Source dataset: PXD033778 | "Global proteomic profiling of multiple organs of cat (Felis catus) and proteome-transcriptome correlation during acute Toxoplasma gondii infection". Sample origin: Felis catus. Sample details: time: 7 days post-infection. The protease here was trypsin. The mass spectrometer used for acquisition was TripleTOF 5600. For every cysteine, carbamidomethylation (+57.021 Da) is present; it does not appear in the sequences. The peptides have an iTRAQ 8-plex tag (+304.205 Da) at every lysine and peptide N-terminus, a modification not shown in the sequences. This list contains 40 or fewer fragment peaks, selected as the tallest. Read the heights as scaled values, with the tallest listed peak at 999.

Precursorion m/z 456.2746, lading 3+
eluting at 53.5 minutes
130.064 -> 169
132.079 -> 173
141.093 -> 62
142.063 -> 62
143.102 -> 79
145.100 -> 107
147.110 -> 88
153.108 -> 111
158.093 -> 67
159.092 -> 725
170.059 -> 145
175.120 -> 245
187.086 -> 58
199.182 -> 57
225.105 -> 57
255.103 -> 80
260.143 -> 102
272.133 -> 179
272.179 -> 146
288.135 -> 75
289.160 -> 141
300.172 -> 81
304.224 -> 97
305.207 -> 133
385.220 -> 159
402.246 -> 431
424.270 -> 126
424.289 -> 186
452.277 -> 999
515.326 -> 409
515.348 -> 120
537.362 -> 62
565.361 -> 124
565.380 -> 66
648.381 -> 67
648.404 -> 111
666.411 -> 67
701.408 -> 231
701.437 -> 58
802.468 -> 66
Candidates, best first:
#1 FLTWILNR (almost certain)
Modified residues: only the fixed ones | Calculated mass: 1365.8076 Da | Precursor error: -4.1 ppm | Intensity explained: 67% | From protein: Asparagine--tRNA ligase, cytoplasmic (NARS1, A0ABI7YM19) | Protein positions: 561-568 | Residues whose order the peaks leave open: none
Identified fragments: 158.093 (y1-NH3), 159.092 (immonium W), 175.120 (y1), 272.133 (y2-NH3), 288.135 (int. TW), 289.160 (y2), 300.172 (int. WI), 385.220 (y3-NH3), 402.246 (y3), 424.289 (a1), 452.277 (b1), 515.326 (y4), 537.362 (a2), 565.361 (b2), 648.404 (b3-H2O), 666.411 (b3), 701.408 (y5), 802.468 (y6)